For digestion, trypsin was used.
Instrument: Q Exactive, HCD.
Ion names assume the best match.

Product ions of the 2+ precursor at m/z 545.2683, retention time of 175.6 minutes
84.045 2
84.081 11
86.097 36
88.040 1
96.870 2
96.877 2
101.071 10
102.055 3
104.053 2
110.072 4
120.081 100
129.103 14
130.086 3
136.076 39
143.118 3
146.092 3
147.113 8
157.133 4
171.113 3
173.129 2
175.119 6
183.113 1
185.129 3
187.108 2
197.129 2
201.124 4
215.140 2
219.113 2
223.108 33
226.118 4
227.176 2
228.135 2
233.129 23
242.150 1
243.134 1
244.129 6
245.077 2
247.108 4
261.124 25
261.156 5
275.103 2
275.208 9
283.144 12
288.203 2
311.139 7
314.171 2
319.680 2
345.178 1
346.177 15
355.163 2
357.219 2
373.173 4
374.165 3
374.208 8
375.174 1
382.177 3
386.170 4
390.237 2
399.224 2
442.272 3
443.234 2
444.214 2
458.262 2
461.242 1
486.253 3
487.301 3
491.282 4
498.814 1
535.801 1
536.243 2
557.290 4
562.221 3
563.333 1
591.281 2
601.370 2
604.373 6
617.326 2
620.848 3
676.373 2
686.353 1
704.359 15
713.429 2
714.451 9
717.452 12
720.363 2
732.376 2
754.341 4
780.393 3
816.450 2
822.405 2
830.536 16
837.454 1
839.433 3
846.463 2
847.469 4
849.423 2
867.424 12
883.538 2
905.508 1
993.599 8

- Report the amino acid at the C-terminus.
  The residue is glycine (G).

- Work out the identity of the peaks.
  223.11 y(2); 386.17 y(3); 244.13 b(2); 373.17 b(3); 486.25 b(4); 557.29 b(5); 704.36 b(6); 867.42 b(7); 226.12 b(2)-H2O; 355.16 b(3)-H2O; 686.35 b(6)-H2O; 88.04 a(1); 345.18 a(3); 458.26 a(4); 839.43 a(7); 157.13 internal IA-CO; 185.13 internal IA; 215.14 internal EI-CO; 219.11 internal AF; 243.13 internal EI; 283.14 internal FY-CO; 311.14 internal FY; 314.17 internal EIA; 382.18 internal AFY; 461.24 internal EIAF; 84.05 immonium E-H2O; 84.08 immonium K-NH3; 86.10 immonium L/I; 102.06 immonium E; 120.08 immonium F; 136.08 immonium Y

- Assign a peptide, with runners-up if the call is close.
  #1 DKEIAFYFG, 99%

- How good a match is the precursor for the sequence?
  The calculated m/z comes out at 545.2662, for an error of +3.8 ppm.

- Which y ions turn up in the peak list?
  y2 and y3.